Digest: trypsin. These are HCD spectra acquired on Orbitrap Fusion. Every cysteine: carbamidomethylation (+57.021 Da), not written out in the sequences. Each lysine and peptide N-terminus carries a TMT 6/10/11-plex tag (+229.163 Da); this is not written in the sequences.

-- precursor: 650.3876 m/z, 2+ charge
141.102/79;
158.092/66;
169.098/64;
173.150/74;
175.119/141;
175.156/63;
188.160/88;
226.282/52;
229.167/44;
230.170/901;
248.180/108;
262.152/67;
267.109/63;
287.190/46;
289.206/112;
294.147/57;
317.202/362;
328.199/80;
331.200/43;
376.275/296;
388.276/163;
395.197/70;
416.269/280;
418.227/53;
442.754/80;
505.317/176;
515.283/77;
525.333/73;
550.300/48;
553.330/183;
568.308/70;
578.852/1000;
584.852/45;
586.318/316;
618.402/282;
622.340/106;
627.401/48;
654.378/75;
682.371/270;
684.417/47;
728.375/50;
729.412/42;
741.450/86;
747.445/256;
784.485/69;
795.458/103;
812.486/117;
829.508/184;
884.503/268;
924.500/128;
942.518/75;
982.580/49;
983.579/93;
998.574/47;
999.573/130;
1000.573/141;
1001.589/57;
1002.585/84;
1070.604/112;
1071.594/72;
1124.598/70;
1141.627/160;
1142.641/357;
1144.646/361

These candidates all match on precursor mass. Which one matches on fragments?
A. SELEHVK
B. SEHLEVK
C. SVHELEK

Option C. In terms of matched b and y ions, the counts are 5 for A, 4 for B and 13 for C.

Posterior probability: 99%
Assignments:
* 230.170 = intact tag
* 317.202 = b1+
* 376.275 = y1+
* 618.402 = y3+
* 416.269 = b2+
* 682.371 = b4+
* 884.503 = y5+
* 747.445 = y4+
* 553.330 = b3+
* 505.317 = y2+
* 388.276 = a2+
* 924.500 = b6+
* 289.206 = a1+
* 795.458 = b5+
* 983.579 = y6+
* 442.754 = y5++
* 654.378 = a4+
* 525.333 = a3+